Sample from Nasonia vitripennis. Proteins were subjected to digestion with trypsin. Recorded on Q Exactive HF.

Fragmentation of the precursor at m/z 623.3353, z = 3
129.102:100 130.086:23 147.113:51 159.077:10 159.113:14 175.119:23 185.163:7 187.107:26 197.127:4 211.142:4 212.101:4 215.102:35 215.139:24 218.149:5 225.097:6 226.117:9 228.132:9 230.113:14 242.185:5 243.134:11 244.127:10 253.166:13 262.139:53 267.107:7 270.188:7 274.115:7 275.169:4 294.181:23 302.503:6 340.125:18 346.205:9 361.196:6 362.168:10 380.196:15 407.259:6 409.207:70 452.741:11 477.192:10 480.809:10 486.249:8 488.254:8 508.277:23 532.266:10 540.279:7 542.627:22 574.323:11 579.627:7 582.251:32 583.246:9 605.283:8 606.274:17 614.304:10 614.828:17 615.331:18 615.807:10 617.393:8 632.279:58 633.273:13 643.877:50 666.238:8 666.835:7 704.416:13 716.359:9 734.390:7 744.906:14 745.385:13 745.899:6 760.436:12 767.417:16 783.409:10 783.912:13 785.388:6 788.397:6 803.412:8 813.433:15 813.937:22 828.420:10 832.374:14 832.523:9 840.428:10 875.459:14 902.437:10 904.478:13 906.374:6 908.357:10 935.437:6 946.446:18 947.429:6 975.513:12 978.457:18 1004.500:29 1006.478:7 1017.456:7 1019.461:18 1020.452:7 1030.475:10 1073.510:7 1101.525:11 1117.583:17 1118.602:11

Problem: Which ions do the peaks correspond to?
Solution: {"129.102": "y1-H2O", "130.086": "y1-NH3", "147.113": "y1", "215.139": "a2", "243.134": "b2", "294.181": "y2", "340.125": "HSD internal", "380.196": "b3", "407.259": "y3", "480.809": "y8 2+", "542.627": "y14 3+", "582.251": "b5", "643.877": "y11 2+", "744.906": "y13 2+", "813.433": "y14 2+", "813.937": "y14 2+ iso1", "832.523": "y7"}

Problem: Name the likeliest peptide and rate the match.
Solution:
  IEHSDPNDKKSPIIFK, 99%